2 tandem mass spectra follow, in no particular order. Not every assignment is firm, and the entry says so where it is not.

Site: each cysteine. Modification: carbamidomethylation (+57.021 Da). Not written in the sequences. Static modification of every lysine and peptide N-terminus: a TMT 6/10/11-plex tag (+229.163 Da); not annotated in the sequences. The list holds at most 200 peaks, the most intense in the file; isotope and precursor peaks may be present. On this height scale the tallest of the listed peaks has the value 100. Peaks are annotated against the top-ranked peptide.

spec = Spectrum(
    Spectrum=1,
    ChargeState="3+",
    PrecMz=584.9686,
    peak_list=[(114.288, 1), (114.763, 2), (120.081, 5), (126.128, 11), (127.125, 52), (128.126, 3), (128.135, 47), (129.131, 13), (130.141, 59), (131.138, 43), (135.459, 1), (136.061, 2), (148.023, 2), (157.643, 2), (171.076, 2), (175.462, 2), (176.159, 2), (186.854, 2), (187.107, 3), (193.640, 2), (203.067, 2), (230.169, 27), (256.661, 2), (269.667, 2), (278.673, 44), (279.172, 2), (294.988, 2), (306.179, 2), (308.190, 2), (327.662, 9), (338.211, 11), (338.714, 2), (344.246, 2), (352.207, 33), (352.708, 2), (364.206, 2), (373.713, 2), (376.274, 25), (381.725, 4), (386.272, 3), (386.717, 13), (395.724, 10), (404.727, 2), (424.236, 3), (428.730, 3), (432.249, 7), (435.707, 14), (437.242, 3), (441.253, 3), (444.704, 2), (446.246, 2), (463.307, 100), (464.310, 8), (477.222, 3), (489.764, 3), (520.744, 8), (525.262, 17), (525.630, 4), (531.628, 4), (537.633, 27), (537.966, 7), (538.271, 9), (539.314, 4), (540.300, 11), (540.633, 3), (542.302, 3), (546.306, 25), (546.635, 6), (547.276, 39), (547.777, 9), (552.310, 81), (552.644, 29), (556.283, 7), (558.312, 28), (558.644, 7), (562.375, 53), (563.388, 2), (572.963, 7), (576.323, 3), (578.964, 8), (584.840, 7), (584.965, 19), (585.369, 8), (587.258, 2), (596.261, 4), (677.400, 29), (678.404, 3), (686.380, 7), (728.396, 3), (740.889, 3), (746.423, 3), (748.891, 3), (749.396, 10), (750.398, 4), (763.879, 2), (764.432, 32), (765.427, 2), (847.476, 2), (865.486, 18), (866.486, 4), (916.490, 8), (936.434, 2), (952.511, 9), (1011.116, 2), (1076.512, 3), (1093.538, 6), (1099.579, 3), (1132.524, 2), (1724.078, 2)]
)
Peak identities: immonium F = 120.081; reporter = 126.128; reporter = 127.125; reporter = 128.126; reporter = 128.135; reporter = 129.131; reporter = 130.141; reporter = 131.138; internal VS = 187.107; b1(2+) = 193.640; internal SD = 203.067; whole tag = 230.169; b3-98(2+) = 278.673; b3-98(2+) iso1 = 279.172; b3(2+) = 327.662; b4-98(2+) = 352.207; b4-98(2+) iso1 = 352.708; y5-18(2+) = 373.713; y1 = 376.274; b1 = 386.272; b5-98(2+) = 395.724; y6-18(2+) = 424.236; b5-18(2+) = 435.707; b5(2+) = 444.704; b6-98(2+) = 446.246; y2 = 463.307; y2 iso1 = 464.310; b7-98(2+) = 489.764; b8-98(2+) = 547.276; b8-98(2+) iso1 = 547.777; prec-98(3+) = 552.310; prec-98(3+) iso1 = 552.644; y3 = 562.375; y3 iso1 = 563.388; prec-18(3+) = 578.964; prec(3+) = 584.965; b8-18(2+) = 587.258; b8(2+) = 596.261; y4 = 677.400; y4 iso1 = 678.404; y5-18 = 746.423; y5 = 764.432; y5 iso1 = 765.427; y6-18 = 847.476; y6 = 865.486; y6 iso1 = 866.486; y7 = 952.511; b8-98 = 1093.538; y8 = 1099.579
Top hit: RTS(ph)FSTSDVSK, probability 90%; RT(ph)SFSTSDVSK, probability 5%
Precursor mass error: -1.2 ppm | Backbone bonds with an ion: 9 of 10

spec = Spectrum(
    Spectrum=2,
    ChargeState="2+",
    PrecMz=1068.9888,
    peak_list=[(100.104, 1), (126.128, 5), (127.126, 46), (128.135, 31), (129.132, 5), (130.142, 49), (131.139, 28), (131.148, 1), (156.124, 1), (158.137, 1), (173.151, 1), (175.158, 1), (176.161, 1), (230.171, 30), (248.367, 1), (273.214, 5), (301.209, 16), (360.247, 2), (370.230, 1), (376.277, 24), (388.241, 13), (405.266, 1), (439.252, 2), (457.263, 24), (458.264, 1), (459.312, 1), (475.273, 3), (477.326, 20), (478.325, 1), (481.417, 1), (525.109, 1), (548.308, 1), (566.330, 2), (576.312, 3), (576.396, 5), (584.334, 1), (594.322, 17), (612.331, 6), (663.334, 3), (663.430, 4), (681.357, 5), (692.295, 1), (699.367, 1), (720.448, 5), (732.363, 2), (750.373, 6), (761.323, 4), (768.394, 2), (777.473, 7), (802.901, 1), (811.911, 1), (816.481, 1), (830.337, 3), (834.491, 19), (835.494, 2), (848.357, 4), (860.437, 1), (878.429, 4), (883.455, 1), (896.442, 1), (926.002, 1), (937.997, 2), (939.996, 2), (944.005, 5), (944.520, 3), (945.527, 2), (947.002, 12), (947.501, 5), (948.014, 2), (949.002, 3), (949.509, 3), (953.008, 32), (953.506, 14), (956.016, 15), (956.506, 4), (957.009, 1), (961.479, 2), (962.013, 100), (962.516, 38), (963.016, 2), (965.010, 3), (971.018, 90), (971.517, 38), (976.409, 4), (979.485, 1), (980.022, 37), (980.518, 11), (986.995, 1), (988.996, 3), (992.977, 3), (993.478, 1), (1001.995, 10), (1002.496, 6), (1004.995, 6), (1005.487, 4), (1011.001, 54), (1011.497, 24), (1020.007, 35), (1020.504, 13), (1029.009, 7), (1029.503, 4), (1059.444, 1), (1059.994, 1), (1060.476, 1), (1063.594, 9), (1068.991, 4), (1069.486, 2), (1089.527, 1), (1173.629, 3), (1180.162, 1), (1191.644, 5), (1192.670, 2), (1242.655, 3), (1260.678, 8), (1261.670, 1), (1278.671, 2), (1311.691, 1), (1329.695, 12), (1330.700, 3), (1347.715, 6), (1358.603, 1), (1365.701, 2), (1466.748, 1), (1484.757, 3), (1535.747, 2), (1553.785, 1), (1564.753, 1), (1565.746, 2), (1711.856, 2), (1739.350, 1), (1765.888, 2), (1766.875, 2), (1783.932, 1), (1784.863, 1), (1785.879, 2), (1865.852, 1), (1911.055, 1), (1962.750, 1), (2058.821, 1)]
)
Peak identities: reporter = 126.128; reporter = 127.126; reporter = 128.135; reporter = 129.132; reporter = 130.142; reporter = 131.139; reporter = 131.148; whole tag = 230.171; a1 = 273.214; b1 = 301.209; a2 = 360.247; b2-18 = 370.230; y1 = 376.277; b2 = 388.241; b3-18 = 457.263; b3-18 iso1 = 458.264; y2-18 = 459.312; b3 = 475.273; y2 = 477.326; y2 iso1 = 478.325; y3 = 576.396; a4 = 584.334; b4-18 = 594.322; b4 = 612.331; y4 = 663.430; b5-98 = 681.357; y5 = 720.448; b5-18 = 761.323; y6 = 777.473; y7-18 = 816.481; y7 = 834.491; y7 iso1 = 835.494; b6-98 = 848.357; b7-98 = 976.409; prec-98(2+) = 1020.007; prec-98(2+) iso1 = 1020.504; prec-18(2+) = 1059.994; prec-17(2+) = 1060.476; y9 = 1063.594; prec(2+) = 1068.991; prec(2+) iso1 = 1069.486; y10 = 1191.644; y11-98 = 1260.678; y11-98 iso1 = 1261.670; y13-98 = 1564.753; y13-98 iso1 = 1565.746
Top hit: ASSHS(ph)S(ph)QTQGGGSVTK, probability 55%; ASS(ph)HSS(ph)QTQGGGSVTK, probability 35%

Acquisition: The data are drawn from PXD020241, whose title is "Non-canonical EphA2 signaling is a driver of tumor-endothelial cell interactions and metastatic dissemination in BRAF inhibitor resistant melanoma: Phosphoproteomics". Source species: Homo sapiens. Cells lysed in denaturing buffer, trypsin digest, TMT 6-plex labelling, pooled, basic pH reversed-phase fractionation into 12 concatenated fractions, IMAC phosphopeptide enrichment, LC-MS/MS on Q Exactive. The data come from Q Exactive.